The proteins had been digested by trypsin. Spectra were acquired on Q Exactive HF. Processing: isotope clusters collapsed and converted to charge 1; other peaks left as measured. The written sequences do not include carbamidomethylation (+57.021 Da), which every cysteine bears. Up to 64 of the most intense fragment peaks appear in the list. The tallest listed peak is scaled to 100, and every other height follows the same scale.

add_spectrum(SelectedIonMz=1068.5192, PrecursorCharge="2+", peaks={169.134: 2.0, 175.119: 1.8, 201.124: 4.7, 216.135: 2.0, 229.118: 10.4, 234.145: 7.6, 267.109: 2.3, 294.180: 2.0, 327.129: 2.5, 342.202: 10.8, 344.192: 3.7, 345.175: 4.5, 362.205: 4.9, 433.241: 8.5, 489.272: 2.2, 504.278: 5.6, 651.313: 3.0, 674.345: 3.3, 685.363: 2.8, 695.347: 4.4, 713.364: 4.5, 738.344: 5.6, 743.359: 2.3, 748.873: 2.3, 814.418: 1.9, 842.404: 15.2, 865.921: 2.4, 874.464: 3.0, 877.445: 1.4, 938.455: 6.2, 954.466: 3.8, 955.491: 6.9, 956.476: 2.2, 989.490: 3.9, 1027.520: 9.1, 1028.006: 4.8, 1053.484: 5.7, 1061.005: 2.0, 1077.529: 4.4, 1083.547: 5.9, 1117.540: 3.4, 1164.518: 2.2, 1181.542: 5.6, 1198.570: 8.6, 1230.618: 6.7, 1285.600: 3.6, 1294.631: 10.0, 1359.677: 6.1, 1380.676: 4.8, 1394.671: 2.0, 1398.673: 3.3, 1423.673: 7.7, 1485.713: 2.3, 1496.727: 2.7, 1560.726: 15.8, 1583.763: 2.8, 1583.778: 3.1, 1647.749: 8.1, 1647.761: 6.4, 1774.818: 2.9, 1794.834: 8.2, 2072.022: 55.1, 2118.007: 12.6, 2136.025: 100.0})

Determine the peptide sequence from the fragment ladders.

For precursor m/z 1068.5192 and charge 2+: neutral mass 2135.024 Da.

y series read C-terminus first; origin at water plus a proton (19.018):
y2 234.145: +215.127 = possibly K + S
y3 362.205: +128.060 = Q
y4 433.241: +71.036 = A
y5 504.278: +71.037 = A
y6 651.313: +147.035 = M(+15.99)
y7 738.344: +87.031 = S
y9 938.455: +200.111 = possibly L/I + S, or T + V
y10 1053.484: +115.029 = D
y11 1181.542: +128.058 = Q
y12 1294.631: +113.089 = L/I
y13 1423.673: +129.042 = E
y14 1560.726: +137.053 = H
y15 1647.761: +87.035 = S
y16 1794.834: +147.073 = F
Whole peptide (MH+) minus the last y ion: 341.20 = residues not identified by this step

Here is the b series, read from the N-terminus and starting from a proton (1.007):
b2 229.118: +228.111 = possibly D + L/I, or E + V, or M + P
b3 342.202: +113.084 = L/I
b4 489.272: +147.070 = F
b6 713.364: +224.092 = possibly H + S
b7 842.404: +129.040 = E
b8 955.491: +113.087 = L/I
b9 1083.547: +128.056 = Q
b10 1198.570: +115.023 = D
b11 1285.600: +87.030 = S
b12 1398.673: +113.073 = L/I
b13 1485.713: +87.040 = S
b(n) 1774.818: +289.105 = residues not identified by this step
From the last b ion to the whole peptide (MH+, less water): 343.20 = residues not identified by this step

These steps get as far as [gap 228.111]LFSHELQDSLSM(+15.99)AAQ[gap 215.127], leaving the gaps open. I and L are not distinguished.

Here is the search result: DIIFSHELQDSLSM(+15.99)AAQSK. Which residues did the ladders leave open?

228.111 Da is DI, whose residues add up to 228.111.
215.127 Da is SK, whose residues add up to 215.127.
Its calculated mass is 2135.020 Da, and the precursor gives 2135.024.

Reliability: very high, 99%
Assignments:
2136.025: parent
1560.726: y14
842.404: b7
342.202: b3
229.118: b2
1294.631: y12
1198.570: b10
433.241: y4
1794.834: y16
1423.673: y13
234.145: y2
955.491: b8
1647.761: y15
938.455: y9
1359.677: y13-CH4SO
1083.547: b9
1053.484: y10
738.344: y7
1181.542: y11
504.278: y5
362.205: y3
1380.676: b12-H2O
201.124: a2
713.364: b6
345.175: y3-NH3
695.347: b6-H2O
989.490: y10-CH4SO
954.466: y17^2
344.192: y3-H2O
1285.600: b11
1398.673: b12
674.345: y7-CH4SO
651.313: y6
874.464: y9-CH4SO
1774.818: b16
685.363: a6
1583.763: y15-CH4SO
1496.727: y14-CH4SO
743.359: b13^2
267.109: int HE
1485.713: b13
1164.518: y11-NH3
489.272: b4
216.135: y2-H2O